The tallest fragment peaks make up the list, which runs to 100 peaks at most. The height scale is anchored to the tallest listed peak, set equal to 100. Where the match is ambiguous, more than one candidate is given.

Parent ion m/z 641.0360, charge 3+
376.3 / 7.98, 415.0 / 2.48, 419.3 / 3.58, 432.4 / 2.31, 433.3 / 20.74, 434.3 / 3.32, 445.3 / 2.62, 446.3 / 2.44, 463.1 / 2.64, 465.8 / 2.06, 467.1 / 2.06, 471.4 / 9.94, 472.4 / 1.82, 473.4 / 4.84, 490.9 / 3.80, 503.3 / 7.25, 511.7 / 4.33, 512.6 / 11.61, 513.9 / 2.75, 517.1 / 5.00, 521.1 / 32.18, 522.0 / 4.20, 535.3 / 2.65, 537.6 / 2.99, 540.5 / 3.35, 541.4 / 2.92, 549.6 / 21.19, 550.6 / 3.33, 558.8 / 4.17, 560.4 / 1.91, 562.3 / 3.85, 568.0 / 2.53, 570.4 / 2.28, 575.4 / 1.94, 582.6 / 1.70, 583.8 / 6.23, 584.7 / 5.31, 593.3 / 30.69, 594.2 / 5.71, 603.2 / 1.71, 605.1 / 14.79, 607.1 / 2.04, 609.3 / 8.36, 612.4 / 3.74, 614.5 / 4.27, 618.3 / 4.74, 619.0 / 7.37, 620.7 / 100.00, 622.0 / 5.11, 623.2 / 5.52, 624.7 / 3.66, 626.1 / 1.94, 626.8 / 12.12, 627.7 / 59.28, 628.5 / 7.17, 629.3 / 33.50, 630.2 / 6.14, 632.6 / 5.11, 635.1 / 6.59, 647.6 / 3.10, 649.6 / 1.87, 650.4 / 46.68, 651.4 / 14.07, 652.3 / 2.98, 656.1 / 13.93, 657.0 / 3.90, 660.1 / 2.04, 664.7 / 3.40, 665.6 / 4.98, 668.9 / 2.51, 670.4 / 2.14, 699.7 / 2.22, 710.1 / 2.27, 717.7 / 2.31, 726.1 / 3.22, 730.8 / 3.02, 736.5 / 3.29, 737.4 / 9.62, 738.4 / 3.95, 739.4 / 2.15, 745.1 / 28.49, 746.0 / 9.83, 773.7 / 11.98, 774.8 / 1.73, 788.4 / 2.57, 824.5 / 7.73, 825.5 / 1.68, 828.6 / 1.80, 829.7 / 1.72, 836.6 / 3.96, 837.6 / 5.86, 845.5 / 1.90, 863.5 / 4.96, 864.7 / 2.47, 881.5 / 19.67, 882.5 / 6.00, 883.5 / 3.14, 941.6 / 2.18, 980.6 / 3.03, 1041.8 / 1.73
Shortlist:
1) K[TMT6plex]GQTLALVGSSGC[Carbamidomethyl]GK[TMT6plex] 0.90
2) [TMT6plex]-KGQTLALVGSSGC[Carbamidomethyl]GK[TMT6plex] 0.05
The fragments leave the site open.
Mods: a TMT 6/10/11-plex tag on K1, carbamidomethylation on C13 and a TMT 6/10/11-plex tag on K15
Molecular formula: C76[13C]8H147N21[15N]2O25S
Precursor mass error: -0.3 ppm
Backbone bonds with an ion: 9 of 14
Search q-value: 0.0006
Observed mass: 1920.086 Da
Stretches of unproven order: K1-A6
Interpreted peaks under the best match: {"y1+ +K[TMT6plex]": 376.3, "y2+ +G": 433.3, "y3+ +C[Carbamidomethyl]": 593.3, "y4+ +G": 650.4, "y5+ +S": 737.4, "y6+ +S": 824.5, "y7+ +G": 881.5, "y8+ +V": 980.6, "b6+": 828.6, "b7+ +L": 941.6, "b7++": 471.4, "b8++ +V": 521.1, "b9++ +G": 549.6, "b11-H2O++": 627.7, "b12-H2O++": 656.1, "b13++ or y13-H2O++": 745.1, "b14++ or y14-H2O++": 773.7, "y2+ M+1": 434.3, "y3+ M+1": 594.2, "y4+ M+1": 651.4, "y5+ M+1": 738.4, "y6+ M+1": 825.5, "y7+ M+1": 882.5}

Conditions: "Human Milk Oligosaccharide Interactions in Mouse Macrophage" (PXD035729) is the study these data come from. The sample analysed here came from Mus musculus. Sample conditions: strain: RAW 264.7; material: macrophage cells; extract: streptavidin enrichment of probe-crosslinked proteins. Peptides were generated by digestion with trypsin. The fragmentation method was CID. Fragment tolerance: 0.5 m/z.